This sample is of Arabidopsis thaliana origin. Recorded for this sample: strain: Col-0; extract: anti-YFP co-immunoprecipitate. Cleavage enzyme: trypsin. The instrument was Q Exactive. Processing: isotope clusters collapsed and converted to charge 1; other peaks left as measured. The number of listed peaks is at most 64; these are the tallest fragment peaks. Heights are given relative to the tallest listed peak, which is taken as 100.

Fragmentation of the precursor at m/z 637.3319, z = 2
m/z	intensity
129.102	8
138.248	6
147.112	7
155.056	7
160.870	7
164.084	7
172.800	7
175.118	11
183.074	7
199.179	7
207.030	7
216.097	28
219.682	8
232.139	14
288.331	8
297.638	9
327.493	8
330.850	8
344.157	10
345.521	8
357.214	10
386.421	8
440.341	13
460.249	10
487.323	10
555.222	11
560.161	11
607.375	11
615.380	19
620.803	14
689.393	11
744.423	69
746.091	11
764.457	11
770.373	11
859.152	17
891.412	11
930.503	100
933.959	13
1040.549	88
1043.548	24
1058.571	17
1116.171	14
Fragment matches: 147.112 is y1 +K; 487.323 is y4 +LNL; 615.380 is y5 +Q; 744.423 is y6 +E; 930.503 is y7 +W; 216.097 is b2 +TN; 344.157 is b3 +Q; 129.102 is y1-H2O; 357.214 is y3-NH3; 1040.549 is y8-H2O
Peptide: TNQWEQLNLK (prob. 0.99)
Modified residues: none; Monoisotopic mass: 1272.6463 Da; Error: +2.4 ppm; Intensity explained: 50%; Bonds covered: 6 of 9; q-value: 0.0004; Order not shown by the fragments: T1-N2, L7-L9